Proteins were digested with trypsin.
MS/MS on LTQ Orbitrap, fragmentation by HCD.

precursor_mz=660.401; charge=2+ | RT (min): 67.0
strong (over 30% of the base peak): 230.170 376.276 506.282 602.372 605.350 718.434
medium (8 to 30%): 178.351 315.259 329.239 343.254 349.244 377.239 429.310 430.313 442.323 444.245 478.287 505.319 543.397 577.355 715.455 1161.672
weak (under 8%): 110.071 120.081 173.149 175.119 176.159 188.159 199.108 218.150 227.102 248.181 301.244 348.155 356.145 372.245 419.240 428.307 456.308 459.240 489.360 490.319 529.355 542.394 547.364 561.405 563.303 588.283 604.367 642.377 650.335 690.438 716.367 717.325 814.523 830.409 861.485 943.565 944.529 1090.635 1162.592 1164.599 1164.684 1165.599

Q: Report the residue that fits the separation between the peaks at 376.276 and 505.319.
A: The distance between the peaks is 129.043, which fits the residue mass of glutamate (E), 129.043.

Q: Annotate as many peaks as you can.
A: imm(F) at 120.081; int(PE-CO) at 199.108; int(PE) at 227.102; cleaved tag at 230.170; a1 at 349.244; y1 at 376.276; b1 at 377.239; a2 at 478.287; y2 at 505.319; b2 at 506.282; a3 at 577.355; y3 at 602.372; b3 at 605.350; a4 at 690.438; y4 at 715.455; b4 at 718.434; y5 at 814.523; y6 at 943.565; b6 at 944.529

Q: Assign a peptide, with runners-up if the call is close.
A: (tmt)-FEVLPEK(tmt)
P(correct): 99%

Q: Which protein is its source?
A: Serotransferrin (Tf, Q921I1, Mus musculus), residues 230 to 236; number of other genes with the same peptide: 1.